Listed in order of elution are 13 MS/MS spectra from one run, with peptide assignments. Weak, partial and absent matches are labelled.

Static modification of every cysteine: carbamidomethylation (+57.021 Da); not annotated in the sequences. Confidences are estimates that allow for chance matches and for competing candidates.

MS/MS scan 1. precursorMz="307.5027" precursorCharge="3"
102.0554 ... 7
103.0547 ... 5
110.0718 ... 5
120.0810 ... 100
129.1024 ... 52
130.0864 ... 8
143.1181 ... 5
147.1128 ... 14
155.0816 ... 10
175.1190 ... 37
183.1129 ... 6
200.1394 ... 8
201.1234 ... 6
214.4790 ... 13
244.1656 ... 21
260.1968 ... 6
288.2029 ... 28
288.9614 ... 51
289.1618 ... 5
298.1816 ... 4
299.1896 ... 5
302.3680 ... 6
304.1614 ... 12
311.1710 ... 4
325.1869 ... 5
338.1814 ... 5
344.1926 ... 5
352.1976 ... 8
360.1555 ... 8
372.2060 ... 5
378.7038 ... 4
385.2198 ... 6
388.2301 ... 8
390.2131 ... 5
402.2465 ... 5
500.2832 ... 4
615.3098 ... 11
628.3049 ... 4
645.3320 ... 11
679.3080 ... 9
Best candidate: FKNENLR
Assignment confidence: 0.90
Other candidates: none
Monoisotopic mass: 919.4876 Da
Precursor mass error: -1.4 ppm
Matched peaks: 175.1190: y1, 288.2029: y2, 402.2465: y3, 645.3320: y5, 390.2131: b3, 385.2198: y3-17, 628.3049: y5-17, 378.7038: y6-17^2, 372.2060: b3-18, 102.0554: imm(E), 120.0810: imm(F)

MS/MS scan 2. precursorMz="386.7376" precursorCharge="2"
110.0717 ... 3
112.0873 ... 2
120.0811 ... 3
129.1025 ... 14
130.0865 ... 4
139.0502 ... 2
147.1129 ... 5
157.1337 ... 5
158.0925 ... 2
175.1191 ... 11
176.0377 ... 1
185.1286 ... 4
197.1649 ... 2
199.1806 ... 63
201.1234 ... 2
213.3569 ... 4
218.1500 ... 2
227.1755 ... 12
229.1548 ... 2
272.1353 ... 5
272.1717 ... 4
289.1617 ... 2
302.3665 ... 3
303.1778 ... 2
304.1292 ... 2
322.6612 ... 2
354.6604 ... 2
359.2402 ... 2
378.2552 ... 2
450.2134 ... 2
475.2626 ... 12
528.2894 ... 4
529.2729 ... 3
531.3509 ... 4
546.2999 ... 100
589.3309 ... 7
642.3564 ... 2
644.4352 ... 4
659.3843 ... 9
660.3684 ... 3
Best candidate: LIASVNR
Assignment confidence: 0.90
Other candidates: none
Monoisotopic mass: 771.4603 Da
Precursor mass error: +0.5 ppm
Matched peaks: 175.1191: y1, 289.1617: y2, 475.2626: y4, 546.2999: y5, 659.3843: y6, 227.1755: b2, 158.0925: y1-17, 272.1353: y2-17, 528.2894: y5-18, 529.2729: y5-17, 642.3564: y6-17, 199.1806: a2, 157.1337: int IA-28, 185.1286: int IA, 112.0873: imm(R-17)

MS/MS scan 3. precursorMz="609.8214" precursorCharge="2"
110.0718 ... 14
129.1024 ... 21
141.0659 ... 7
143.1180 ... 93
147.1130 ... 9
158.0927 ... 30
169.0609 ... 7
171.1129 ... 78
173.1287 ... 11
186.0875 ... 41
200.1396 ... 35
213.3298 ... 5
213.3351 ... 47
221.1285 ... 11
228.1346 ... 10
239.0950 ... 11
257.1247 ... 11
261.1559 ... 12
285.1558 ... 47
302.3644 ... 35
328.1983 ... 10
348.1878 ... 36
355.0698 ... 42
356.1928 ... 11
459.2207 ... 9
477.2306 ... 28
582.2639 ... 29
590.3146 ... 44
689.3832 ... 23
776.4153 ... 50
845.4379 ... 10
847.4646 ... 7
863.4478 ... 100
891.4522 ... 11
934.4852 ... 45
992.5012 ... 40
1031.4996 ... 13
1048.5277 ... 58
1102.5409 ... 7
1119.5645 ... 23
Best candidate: no confident match

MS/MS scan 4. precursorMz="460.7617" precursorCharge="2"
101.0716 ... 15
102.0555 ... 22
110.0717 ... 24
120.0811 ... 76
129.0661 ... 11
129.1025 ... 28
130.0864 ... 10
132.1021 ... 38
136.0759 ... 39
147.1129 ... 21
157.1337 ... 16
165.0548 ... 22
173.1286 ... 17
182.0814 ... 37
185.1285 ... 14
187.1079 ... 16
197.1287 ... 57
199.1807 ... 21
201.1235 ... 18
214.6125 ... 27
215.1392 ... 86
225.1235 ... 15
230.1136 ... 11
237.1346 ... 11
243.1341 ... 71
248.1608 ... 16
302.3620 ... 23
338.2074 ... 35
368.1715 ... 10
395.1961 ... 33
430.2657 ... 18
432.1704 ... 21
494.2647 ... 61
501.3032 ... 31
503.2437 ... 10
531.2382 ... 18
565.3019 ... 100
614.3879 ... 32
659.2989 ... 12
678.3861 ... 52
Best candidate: ELLAVM(ox)TK
Assignment confidence: 0.99
Other candidates: none
Monoisotopic mass: 919.5049 Da
Precursor mass error: +4.3 ppm
Protein: Inosine-5'-monophosphate dehydrogenase (guaB, A0A2S6EYA9)
Matched peaks: 147.1129: y1, 248.1608: y2, 395.1961: y3, 494.2647: y4, 565.3019: y5, 678.3861: y6, 243.1341: b2, 129.1025: y1-18, 130.0864: y1-17, 430.2657: y4-64, 501.3032: y5-64, 614.3879: y6-64, 225.1235: b2-18, 338.2074: b3-18, 102.0555: a1, 215.1392: a2, 157.1337: int LA-28, 185.1285: int LA

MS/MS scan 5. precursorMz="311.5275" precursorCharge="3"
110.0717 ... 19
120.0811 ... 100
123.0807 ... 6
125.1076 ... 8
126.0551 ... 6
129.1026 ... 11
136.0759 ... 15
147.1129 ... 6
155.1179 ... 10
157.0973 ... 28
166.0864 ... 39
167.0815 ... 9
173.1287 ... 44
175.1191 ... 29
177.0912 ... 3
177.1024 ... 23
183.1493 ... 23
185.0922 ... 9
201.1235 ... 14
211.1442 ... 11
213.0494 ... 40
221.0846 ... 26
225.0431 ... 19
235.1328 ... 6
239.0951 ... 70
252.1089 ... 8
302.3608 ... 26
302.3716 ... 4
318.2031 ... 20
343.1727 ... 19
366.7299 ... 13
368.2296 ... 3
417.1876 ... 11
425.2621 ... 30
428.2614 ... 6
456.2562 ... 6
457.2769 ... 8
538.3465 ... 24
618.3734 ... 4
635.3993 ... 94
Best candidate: LSPPILHR
Assignment confidence: 0.45
Other candidates: LSPPIIHR - 0.45
Matched peaks, taking the likeliest candidate: 175.1191: y1, 425.2621: y3, 538.3465: y4, 635.3993: y5, 318.2031: y5^2, 366.7299: y6^2, 201.1235: b2, 618.3734: y5-17, 173.1287: a2, 110.0717: imm(H)

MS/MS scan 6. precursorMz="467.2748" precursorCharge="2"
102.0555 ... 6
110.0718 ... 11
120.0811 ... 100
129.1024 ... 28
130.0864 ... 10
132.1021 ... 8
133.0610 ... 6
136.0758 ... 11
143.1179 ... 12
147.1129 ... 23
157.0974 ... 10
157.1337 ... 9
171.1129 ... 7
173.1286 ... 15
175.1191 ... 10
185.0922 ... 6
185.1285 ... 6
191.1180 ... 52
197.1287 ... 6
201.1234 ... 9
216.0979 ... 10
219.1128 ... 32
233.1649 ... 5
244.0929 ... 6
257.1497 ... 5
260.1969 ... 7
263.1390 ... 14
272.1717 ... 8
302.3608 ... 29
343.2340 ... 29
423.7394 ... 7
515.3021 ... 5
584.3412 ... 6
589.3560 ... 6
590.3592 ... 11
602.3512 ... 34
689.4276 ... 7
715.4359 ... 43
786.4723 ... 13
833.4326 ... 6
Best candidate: FALGTTPVK
Assignment confidence: 0.90
Other candidates: none
Monoisotopic mass: 932.5331 Da
Precursor mass error: +2.1 ppm
Matched peaks: 147.1129: y1, 343.2340: y3, 602.3512: y6, 715.4359: y7, 786.4723: y8, 219.1128: b2, 129.1024: y1-18, 130.0864: y1-17, 584.3412: y6-18, 191.1180: a2, 143.1179: int LG-28, 157.1337: int AL-28, 171.1129: int LG, 185.1285: int AL, 197.1287: int PV, 120.0811: imm(F)

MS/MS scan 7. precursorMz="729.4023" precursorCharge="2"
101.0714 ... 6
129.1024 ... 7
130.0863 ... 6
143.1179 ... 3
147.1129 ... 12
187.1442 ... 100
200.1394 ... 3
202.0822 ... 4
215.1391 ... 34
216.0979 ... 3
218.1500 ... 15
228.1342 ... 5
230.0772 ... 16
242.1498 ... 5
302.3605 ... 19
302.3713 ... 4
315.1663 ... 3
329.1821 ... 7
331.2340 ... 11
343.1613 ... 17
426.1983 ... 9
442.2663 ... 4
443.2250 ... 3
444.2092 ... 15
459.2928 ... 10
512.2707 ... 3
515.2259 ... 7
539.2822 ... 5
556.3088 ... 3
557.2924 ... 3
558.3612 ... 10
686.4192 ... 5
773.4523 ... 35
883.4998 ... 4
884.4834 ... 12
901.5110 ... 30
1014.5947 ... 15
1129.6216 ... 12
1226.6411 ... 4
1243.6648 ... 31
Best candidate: unknown

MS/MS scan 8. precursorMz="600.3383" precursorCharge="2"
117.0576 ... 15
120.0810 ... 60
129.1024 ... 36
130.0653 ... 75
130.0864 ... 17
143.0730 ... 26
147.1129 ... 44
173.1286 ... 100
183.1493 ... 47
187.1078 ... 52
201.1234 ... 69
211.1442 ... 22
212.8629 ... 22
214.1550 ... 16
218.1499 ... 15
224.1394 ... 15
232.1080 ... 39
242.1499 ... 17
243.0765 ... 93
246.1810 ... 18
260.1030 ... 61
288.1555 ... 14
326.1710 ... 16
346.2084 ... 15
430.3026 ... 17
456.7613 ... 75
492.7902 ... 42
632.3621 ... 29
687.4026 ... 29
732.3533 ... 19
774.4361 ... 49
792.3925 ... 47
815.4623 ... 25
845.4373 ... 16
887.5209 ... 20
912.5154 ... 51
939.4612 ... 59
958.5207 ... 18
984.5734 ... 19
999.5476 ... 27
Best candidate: QLIIDDLANGK
Assignment confidence: 0.80
Other candidates: none
Matched peaks: 147.1129: y1, 732.3533: y7, 845.4373: y8, 958.5207: y9, 242.1499: b2, 129.1024: y1-18, 130.0864: y1-17, 187.1078: y2-17, 224.1394: b2-18, 214.1550: a2

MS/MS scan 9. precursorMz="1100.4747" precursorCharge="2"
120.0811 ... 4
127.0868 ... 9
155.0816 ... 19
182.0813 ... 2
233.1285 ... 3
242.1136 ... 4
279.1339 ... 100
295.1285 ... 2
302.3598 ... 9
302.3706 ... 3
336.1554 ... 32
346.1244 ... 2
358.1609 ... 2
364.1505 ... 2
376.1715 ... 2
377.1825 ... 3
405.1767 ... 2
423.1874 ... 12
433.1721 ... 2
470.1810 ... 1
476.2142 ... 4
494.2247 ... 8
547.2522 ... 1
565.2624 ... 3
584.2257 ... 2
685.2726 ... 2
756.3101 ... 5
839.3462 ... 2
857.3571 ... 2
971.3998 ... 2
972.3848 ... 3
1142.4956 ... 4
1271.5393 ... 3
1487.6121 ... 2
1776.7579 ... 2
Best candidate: not identified

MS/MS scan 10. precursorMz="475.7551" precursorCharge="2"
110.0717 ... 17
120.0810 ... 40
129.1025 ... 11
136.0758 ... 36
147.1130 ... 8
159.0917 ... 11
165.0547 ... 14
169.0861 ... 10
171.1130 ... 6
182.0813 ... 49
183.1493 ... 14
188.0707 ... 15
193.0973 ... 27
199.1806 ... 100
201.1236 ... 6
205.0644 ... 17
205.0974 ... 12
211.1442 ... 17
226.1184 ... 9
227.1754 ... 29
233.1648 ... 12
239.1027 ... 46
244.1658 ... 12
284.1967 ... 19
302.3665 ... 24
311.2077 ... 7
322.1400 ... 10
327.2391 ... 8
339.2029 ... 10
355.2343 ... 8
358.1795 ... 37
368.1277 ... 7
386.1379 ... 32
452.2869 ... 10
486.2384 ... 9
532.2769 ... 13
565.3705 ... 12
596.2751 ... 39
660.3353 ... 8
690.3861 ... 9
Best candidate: unassigned

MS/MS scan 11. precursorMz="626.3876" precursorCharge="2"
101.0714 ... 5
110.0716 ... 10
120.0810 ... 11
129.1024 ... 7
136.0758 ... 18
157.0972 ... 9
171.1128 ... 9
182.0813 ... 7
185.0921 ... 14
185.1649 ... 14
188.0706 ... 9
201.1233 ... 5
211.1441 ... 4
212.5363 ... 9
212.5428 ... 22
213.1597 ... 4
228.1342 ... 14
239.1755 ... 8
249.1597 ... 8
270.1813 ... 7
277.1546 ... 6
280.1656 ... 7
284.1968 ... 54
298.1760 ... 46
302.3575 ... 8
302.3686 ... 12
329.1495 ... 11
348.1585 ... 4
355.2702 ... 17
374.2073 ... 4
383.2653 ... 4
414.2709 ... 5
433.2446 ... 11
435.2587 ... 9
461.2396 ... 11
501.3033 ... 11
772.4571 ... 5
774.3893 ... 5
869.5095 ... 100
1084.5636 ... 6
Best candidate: LGLVPGTISGPLK
Assignment confidence: 0.95
Other candidates: none
Monoisotopic mass: 1250.7598 Da
Precursor mass error: +0.7 ppm
Matched peaks: 414.2709: y4, 501.3033: y5, 772.4571: y8, 869.5095: y9, 435.2587: y9^2, 171.1128: b2, 284.1968: b3, 383.2653: b4, 129.1024: y1-18, 355.2702: a4, 270.1813: int GLV

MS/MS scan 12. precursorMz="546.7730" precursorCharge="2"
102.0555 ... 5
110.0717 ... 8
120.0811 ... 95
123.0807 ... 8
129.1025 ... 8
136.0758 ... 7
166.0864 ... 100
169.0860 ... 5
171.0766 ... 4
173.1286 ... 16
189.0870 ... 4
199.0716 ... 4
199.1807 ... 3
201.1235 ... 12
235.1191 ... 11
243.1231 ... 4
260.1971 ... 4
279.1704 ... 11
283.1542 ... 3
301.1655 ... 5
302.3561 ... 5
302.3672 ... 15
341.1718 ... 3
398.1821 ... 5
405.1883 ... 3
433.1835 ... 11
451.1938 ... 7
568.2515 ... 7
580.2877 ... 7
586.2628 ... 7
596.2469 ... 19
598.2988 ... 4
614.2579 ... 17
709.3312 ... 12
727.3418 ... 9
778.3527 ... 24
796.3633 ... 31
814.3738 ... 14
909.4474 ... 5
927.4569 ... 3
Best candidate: none found

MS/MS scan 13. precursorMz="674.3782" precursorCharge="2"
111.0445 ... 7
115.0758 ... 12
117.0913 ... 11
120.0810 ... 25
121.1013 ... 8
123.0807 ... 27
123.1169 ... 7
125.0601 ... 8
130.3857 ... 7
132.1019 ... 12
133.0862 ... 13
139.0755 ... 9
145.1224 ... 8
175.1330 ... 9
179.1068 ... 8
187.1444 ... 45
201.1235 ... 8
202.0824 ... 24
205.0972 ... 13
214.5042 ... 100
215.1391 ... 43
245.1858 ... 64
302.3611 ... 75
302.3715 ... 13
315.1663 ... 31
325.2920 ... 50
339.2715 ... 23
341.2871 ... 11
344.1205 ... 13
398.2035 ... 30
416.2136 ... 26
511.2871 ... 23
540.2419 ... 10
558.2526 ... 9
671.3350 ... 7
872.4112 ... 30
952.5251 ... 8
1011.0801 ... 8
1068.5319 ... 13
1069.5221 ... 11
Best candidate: unknown

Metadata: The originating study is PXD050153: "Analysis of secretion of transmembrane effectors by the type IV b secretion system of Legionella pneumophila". The sample was obtained from Legionella pneumophila. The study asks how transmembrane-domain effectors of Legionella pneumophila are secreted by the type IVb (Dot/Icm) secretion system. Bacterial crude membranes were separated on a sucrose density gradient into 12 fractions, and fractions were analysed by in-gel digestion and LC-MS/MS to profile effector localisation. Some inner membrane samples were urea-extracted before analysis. Proteolysis was carried out with trypsin. Fragmentation was carried out by HCD, with Q Exactive as the instrument.